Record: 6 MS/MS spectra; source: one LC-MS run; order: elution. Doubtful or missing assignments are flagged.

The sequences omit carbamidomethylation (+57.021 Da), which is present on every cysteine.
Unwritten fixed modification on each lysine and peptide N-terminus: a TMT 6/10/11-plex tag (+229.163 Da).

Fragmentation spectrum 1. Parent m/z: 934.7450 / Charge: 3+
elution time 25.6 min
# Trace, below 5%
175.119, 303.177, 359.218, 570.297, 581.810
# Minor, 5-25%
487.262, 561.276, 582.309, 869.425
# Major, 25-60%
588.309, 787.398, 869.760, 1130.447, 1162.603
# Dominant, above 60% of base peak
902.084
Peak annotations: y1 at 175.119 | y2 at 303.177 | y4 at 487.262 | y5 at 588.309 | y9 at 1130.447 | b1 at 359.218 | b3 at 561.276 | b6 at 1162.603 | b6++ at 581.810 | y5-H2O at 570.297 | b10-H3PO4++ at 787.398 | b6++ iso1 at 582.309
Ranked matches:
1. ESDKEDGRES[Phospho]PSY[Phospho]DTPSQR as its M+1 isotope (85%)
Theoretical neutral mass: 2800.1996 Da
Intensity explained: 53%
Measured neutral mass: 2801.213 Da (M+1 peak)
Order taken from the database: S2-D3, K4-D6, G7-S10, P11-D14, P16-S17

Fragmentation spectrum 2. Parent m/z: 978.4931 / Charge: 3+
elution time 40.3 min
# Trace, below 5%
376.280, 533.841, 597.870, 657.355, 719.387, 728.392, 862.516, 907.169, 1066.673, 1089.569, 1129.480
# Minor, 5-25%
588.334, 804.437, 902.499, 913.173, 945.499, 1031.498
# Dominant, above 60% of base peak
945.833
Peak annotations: y1 at 376.280 | y5 at 1066.673 | y5++ at 533.841 | y6++ at 597.870 | y7++ at 719.387 | y9++ at 804.437 | y11++ at 902.499 | y15++ at 1089.569 | b3 at 588.334 | b8 at 1129.480 | b4-H3PO4 at 657.355 | b5-H3PO4 at 728.392 | b8-H3PO4 at 1031.498 | precursor-H3PO4+++ at 945.499 | precursor-H3PO4+++ iso1 at 945.833
Ranked matches:
1. RSDS[Phospho]ASSEPVGIY[Phospho]QGFEKK as its M+1 isotope (70%)
2. RSDSAS[Phospho]SEPVGIY[Phospho]QGFEKK as its M+1 isotope (15%)
3. RSDSASS[Phospho]EPVGIY[Phospho]QGFEKK as its M+1 isotope (5%)
These differ only in where the modification sits.
Measured neutral mass: 2932.457 Da (M+1 peak)

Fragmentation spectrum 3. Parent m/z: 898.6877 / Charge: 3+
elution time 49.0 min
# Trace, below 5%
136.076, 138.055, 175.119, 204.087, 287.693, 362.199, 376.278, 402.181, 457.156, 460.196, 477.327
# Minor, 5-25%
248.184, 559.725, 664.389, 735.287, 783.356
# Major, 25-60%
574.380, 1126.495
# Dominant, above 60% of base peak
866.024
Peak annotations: y1 at 175.119 | y6++ at 402.181 | b5 at 783.356 | b8 at 1126.495 | y9-H3PO4++ at 559.725 | y12-H3PO4++ at 735.287 | imm(Y) at 136.076
Ranked matches:
1. SMGYDDLDYGMMS[Phospho]DY[Phospho]GTARR as its M+1 isotope (55%)
2. SMGYDDLDYGMMS[Phospho]DYGT[Phospho]ARR as its M+1 isotope (10%)
These differ only in where the modification sits.
Measured neutral mass: 2693.041 Da (M+1 peak)

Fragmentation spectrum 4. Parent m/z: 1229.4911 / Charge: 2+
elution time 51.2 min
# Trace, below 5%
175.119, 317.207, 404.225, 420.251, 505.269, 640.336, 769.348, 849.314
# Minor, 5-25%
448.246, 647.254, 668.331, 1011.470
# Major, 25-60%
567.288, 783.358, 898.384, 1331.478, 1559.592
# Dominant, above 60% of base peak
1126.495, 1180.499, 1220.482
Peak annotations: y1 at 175.119 | y4 at 404.225 | y5 at 567.288 | y7 at 769.348 | y11 at 1331.478 | y13 at 1559.592 | b1 at 317.207 | b2 at 448.246 | b3 at 505.269 | b4 at 668.331 | b5 at 783.358 | b6 at 898.384 | b7 at 1011.470 | b8 at 1126.495 | a2 at 420.251 | a4 at 640.336 | precursor-NH3++ at 1220.482
Ranked matches:
1. SMGYDDLDY[Phospho]GMMSDYGTAR as its M+1 isotope (70%)
2. SMGYDDLDYGMMSDY[Phospho]GTAR as its M+1 isotope (30%)
These differ only in where the modification sits.
Measured neutral mass: 2456.968 Da (M+1 peak)

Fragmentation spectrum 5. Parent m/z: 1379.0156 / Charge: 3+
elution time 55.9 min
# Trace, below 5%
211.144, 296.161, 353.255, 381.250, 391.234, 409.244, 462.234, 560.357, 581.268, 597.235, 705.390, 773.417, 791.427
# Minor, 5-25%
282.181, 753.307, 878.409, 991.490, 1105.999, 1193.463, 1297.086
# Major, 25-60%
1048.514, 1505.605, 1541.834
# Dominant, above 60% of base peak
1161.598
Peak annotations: y5 at 581.268 | y10 at 1193.463 | y10++ at 597.235 | y14 at 1505.605 | y14++ at 753.307 | b7 at 878.409 | b8 at 991.490 | b9 at 1048.514 | b10 at 1161.598 | b14 at 1541.834 | internal-IP at 211.144 | internal-PIA at 282.181 | internal-PTP at 296.161 | internal-IGIP at 381.250 | internal-PPTI at 409.244
Ranked matches:
1. ENSGSSSIGIPIAVPTPSPPTIGPAAPGSAPGSQY[Phospho]GTM[Oxidation]TR as its M+2 isotope (60%)
Measured neutral mass: 4134.025 Da (M+2 peak)

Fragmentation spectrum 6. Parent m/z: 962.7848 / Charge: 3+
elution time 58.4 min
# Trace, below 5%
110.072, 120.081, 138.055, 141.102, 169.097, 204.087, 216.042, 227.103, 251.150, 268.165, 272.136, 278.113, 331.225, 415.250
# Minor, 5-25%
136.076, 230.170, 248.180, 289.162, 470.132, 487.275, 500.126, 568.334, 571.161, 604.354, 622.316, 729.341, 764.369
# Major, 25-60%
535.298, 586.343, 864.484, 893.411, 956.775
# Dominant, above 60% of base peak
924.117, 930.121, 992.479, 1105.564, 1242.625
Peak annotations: y3 at 289.162 | y5 at 535.298 | y7 at 764.369 | y8 at 893.411 | y9 at 992.479 | y10 at 1105.564 | y11 at 1242.625 | b4 at 604.354 | y3-NH3 at 272.136 | b3-H2O at 487.275 | b4-H2O at 586.343 | internal-PE at 227.103 | internal-LH at 251.150 | internal-PEY[Phospho] at 470.132 | imm(H) at 110.072 | imm(F) at 120.081 | imm(Y) at 136.076 | imm(Y(ph)) at 216.042 | intact tag at 230.170
Ranked matches:
1. TSSVPEY[Phospho]VY[Phospho]NLHLVENDFVGGR as its M+2 isotope (35%)
2. TSS[Phospho]VPEY[Phospho]VYNLHLVENDFVGGR as its M+2 isotope (20%)
3. TS[Phospho]SVPEY[Phospho]VYNLHLVENDFVGGR as its M+2 isotope (10%)
4. TSS[Phospho]VPEYVY[Phospho]NLHLVENDFVGGR as its M+2 isotope (10%)
These differ only in where the modification sits.
Measured neutral mass: 2885.333 Da (M+2 peak)

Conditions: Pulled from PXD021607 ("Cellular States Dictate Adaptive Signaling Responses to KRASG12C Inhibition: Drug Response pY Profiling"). Origin (species): Homo sapiens. The study asks how KRAS G12C mutant lung cancer cell lines adapt their signaling after short-term treatment with the covalent KRAS G12C inhibitor ARS-1620. Phosphotyrosine peptides from untreated and treated cell lines were enriched, TMT-multiplexed and profiled to compare signaling between epithelial and mesenchymal subtypes. Sample details: material: KRAS G12C lung cancer cell lines; genotype: KRAS G12C; extract: phosphotyrosine peptide enrichment (anti-pY-1000 and IMAC). Protease used: trypsin. Instrument | Q Exactive.